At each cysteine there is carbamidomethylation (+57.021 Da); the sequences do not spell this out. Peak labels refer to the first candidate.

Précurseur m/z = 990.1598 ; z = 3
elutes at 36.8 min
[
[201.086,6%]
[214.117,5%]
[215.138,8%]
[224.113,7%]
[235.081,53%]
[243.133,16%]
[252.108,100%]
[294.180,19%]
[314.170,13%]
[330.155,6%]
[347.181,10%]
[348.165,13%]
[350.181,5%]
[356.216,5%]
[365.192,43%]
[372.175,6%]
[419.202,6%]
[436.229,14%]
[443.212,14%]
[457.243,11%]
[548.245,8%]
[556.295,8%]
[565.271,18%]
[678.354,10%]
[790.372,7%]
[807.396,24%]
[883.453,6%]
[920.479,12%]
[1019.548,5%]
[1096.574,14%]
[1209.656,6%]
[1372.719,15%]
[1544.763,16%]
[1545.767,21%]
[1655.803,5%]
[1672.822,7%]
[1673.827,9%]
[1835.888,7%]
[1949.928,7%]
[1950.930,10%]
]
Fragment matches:
m/z 294.180: y2 +FK
m/z 457.243: y3 +Y
m/z 883.453: y7
m/z 1096.574: y9 +GR
m/z 1209.656: y10 +I
m/z 1372.719: y11 +Y
m/z 1544.763: y13 +GD
m/z 1672.822: y14 +Q
m/z 1835.888: y15 +Y
m/z 1949.928: y16 +N
m/z 252.108: b2 +NH
m/z 365.192: b3 +L
m/z 436.229: b4 +A
m/z 565.271: b5 +E
m/z 678.354: b6 +I
m/z 807.396: b7 +E
m/z 920.479: b8 +I
m/z 1019.548: b9 +V
m/z 1655.803: y14-NH3
m/z 235.081: b2-NH3
m/z 347.181: b3-H2O
m/z 348.165: b3-NH3
m/z 419.202: b4-NH3
m/z 548.245: b5-NH3
m/z 790.372: b7-NH3
m/z 224.113: a2
m/z 201.086: int. AE
m/z 214.117: int. VN
m/z 215.138: int. EI-CO
m/z 243.133: int. EI
m/z 314.170: int. LAE
m/z 356.216: int. IEI
m/z 372.175: int. EIE
m/z 443.212: int. AEIE
m/z 1545.767: y13 isotope
m/z 1673.827: y14 isotope
m/z 1950.930: y16 isotope
Likeliest peptide: NHLAEIEIVNYQGDYIGRPSEIYFK
Conf.: very strong, 99%
Could also be: none close
PTMs: none
Theoretical neutral mass: 2967.4767 Da
Matched intensity: 97%
Protein's organism: Flavobacterium johnsoniae
Observed mass: 2967.458 Da
Stretches of unproven order: N1-H2, G13-D14, G17-R18, P19-I22, F24-K25

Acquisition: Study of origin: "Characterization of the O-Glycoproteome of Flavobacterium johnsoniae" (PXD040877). Sample source (organism): Flavobacterium johnsoniae UW101. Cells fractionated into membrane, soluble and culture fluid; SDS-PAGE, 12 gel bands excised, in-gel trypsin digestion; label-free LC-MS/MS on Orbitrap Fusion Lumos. The digestion used trypsin. Acquisition was done on Orbitrap Fusion Lumos.